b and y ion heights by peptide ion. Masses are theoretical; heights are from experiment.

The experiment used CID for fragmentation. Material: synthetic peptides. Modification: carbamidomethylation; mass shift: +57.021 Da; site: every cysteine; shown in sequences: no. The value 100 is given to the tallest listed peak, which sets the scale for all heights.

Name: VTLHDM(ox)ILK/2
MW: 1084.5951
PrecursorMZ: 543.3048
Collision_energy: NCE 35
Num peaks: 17
201.123 6 b2
260.197 6 y2
373.281 4 y3
386.705 33 y6 2+
413.710 2 b7 2+
443.247 100 y7 2+
451.266 12 b4
493.771 62 y8 2+
520.316 17 y4
566.293 13 b5
635.343 33 y5
713.329 2 b6
772.402 44 y6
826.413 13 b7
885.486 27 y7
939.497 21 b8
986.534 2 y8

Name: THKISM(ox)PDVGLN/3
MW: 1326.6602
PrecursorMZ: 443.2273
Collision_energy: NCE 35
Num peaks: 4
133.061 5 y1
513.258 5 b9 2+
541.769 14 b10 2+
598.311 100 b11 2+

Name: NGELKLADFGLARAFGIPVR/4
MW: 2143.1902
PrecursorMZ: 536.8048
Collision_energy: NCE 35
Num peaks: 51
175.119 2 y1
186.124 5 y3 2+
242.666 3 y4 2+
271.650 2 b5 2+
274.187 3 y2
301.114 1 b3
328.192 2 b6 2+
344.711 2 y6 2+
363.711 5 b7 2+
367.229 4 y10 3+
371.240 51 y3
380.229 1 y7 2+
386.237 3 y11 3+
414.198 1 b4
421.224 7 b8 2+
435.259 38 y12 3+
458.280 7 y8 2+
462.589 5 b13 3+
473.602 12 y13 3+
484.324 3 y4
486.268 6 b14 3+
493.798 73 y9 2+
494.759 44 b9 2+
497.281 13 y14 3+
523.269 20 b10 2+
541.346 3 y5
542.293 6 b5
550.340 23 y10 2+
554.298 8 b16 3+
577.674 1 y16 3+
578.851 91 y11 2+
579.811 100 b11 2+
591.993 14 b17 3+
652.385 19 y12 2+
655.377 11 b6
657.367 4 b19 3+
658.383 1 y18 3+
677.390 5 y19 3+
688.414 3 y6
693.380 3 b13 2+
709.899 26 y13 2+
726.414 9 b7
728.899 13 b14 2+
745.417 7 y14 2+
759.451 2 y7
802.433 6 b15 2+
830.944 42 b16 2+
841.441 9 b8
887.486 6 b17 2+
988.510 1 b9
1045.531 1 b10

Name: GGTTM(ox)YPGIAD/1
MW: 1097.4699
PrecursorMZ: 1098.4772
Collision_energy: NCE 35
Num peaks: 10
472.240 59 y5
627.244 8 b6
635.304 25 y6
724.297 2 b7
781.319 4 b8
782.339 5 y7
883.387 10 y8
894.403 100 b9
965.440 79 b10
984.434 2 y9

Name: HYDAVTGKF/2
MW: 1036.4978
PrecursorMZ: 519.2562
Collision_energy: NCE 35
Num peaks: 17
166.086 12 y1
294.181 14 y2
301.130 69 b2
351.203 16 y3
416.156 24 b3
436.717 24 b8 2+
450.727 1 y8 2+
452.250 30 y4
487.194 21 b4
551.319 5 y5
586.262 100 b5
622.356 26 y6
687.310 79 b6
737.383 78 y7
744.331 98 b7
872.426 36 b8
900.446 52 y8

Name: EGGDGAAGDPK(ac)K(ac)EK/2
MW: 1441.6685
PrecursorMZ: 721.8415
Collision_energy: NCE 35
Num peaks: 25
244.093 2 b3
359.120 4 b4
416.141 2 b5
443.237 1 y7 2+
446.261 1 y3
478.756 1 y8 2+
487.178 5 b6
542.785 4 y10 2+
558.215 8 b7
584.267 2 b12 2+
600.299 2 y11 2+
615.237 3 b8
616.366 2 y4
628.810 5 y12 2+
648.789 2 b13 2+
657.320 10 y13 2+
713.419 100 y5
730.264 6 b9
828.446 14 y6
885.468 62 y7
956.505 41 y8
1027.542 4 y9
1084.563 8 y10
1199.590 5 y11
1296.570 1 b13

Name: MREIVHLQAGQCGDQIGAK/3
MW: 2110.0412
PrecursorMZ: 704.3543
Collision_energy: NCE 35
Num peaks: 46
218.150 1 y2
275.171 12 y3
288.149 2 b2
383.705 57 b6 2+
388.255 7 y4
417.191 5 b3
424.700 3 y8 2+
440.247 43 b7 2+
488.729 2 y9 2+
504.276 100 b8 2+
516.314 19 y5
517.240 5 y10 2+
530.276 12 b4
539.795 56 b9 2+
552.759 3 y11 2+
568.306 22 b10 2+
616.788 7 y12 2+
629.344 56 b5
631.341 6 y6
632.335 46 b11 2+
673.330 24 y13 2+
688.362 32 y7
712.350 6 b12 2+
740.861 4 b13 2+
741.860 20 y14 2+
766.403 73 b6
791.394 5 y15 2+
798.375 46 b14 2+
847.936 2 y16 2+
848.393 50 y8
862.404 45 b15 2+
879.487 40 b7
912.457 6 y17 2+
918.946 33 b16 2+
947.457 20 b17 2+
976.452 12 y9
982.975 30 b18 2+
990.508 1 y18 2+
1007.545 11 b8
1033.473 66 y10
1078.583 5 b9
1104.510 70 y11
1135.604 3 b10
1232.569 16 y12
1263.663 2 b11
1345.653 7 y13

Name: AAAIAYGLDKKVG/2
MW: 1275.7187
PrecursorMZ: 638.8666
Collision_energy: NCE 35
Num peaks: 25
214.119 14 b3
303.203 9 y3
327.203 12 b4
398.240 12 b5
431.298 30 y4
440.250 3 y8 2+
475.769 7 y9 2+
532.311 18 y10 2+
546.325 10 y5
551.816 8 b11 2+
561.303 15 b6
567.830 23 y11 2+
601.351 100 b12 2+
603.348 6 y12 2+
618.325 8 b7
659.409 5 y6
716.430 31 y7
731.409 9 b8
846.436 21 b9
879.493 43 y8
950.531 40 y9
974.531 17 b10
1063.615 6 y10
1102.625 20 b11
1134.652 2 y11

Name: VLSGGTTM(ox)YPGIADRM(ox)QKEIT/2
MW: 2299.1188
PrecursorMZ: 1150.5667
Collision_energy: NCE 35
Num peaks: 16
893.429 11 y15 2+
921.482 44 y7
926.429 17 b9
969.974 17 b18 2+
972.464 11 y17 2+
1000.974 11 y18 2+
1034.495 56 b19 2+
1036.509 17 y8
1044.490 50 y19 2+
1091.038 100 b20 2+
1101.032 17 y20 2+
1107.546 22 y9
1193.587 11 b12
1374.705 56 y12
1379.651 17 b14
1537.768 17 y13

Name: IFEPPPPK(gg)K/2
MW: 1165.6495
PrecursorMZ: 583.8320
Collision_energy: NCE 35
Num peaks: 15
261.160 30 b2
292.182 2 y4 2+
340.708 21 y5 2+
389.251 83 y2
390.202 31 b3
453.756 11 y7 2+
486.303 6 y3
487.255 5 b4
527.290 4 y8 2+
680.409 13 y5
681.361 5 b6
777.462 100 y6
778.413 27 b7
906.504 7 y7
1020.551 1 b8

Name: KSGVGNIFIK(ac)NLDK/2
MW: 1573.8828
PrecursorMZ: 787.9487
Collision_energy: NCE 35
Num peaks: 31
262.140 7 y2
273.156 1 b3
372.224 5 b4
375.224 8 y3
429.246 3 b5
489.267 26 y4
543.289 7 b6
543.819 3 b10 2+
600.840 3 b11 2+
602.340 1 y10 2+
651.874 2 y11 2+
656.373 27 b7
657.382 11 b12 2+
659.372 63 y5
680.385 2 y12 2+
714.896 8 b13 2+
723.901 13 y13 2+
772.456 34 y6
803.441 10 b8
916.525 38 b9
919.525 100 y7
1032.609 24 y8
1086.631 32 b10
1146.652 18 y9
1200.674 13 b11
1203.673 55 y10
1302.742 6 y11
1313.758 19 b12
1359.763 26 y12
1428.785 37 b13
1446.795 45 y13

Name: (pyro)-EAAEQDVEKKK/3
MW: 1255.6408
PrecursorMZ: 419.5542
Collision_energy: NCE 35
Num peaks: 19
147.113 5 y1
183.076 13 b2
202.155 5 y3 2+
254.114 10 b3
266.676 2 y4 2+
275.208 2 y2
316.211 18 y5 2+
373.724 49 y6 2+
383.156 19 b4
403.303 5 y3
437.753 100 y7 2+
491.727 1 b9 2+
502.275 71 y8 2+
511.215 6 b5
532.345 4 y4
537.793 100 y9 2+
555.775 37 b10 2+
573.312 6 y10 2+
626.242 4 b6

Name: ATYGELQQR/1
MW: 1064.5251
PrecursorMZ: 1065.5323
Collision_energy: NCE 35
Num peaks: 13
303.178 2 y2
336.155 3 b3
393.177 2 b4
431.236 8 y3
522.219 2 b5
544.320 100 y4
635.304 11 b6
673.363 7 y5
730.384 16 y6
763.362 11 b7
891.421 12 b8
893.448 23 y7
994.495 6 y8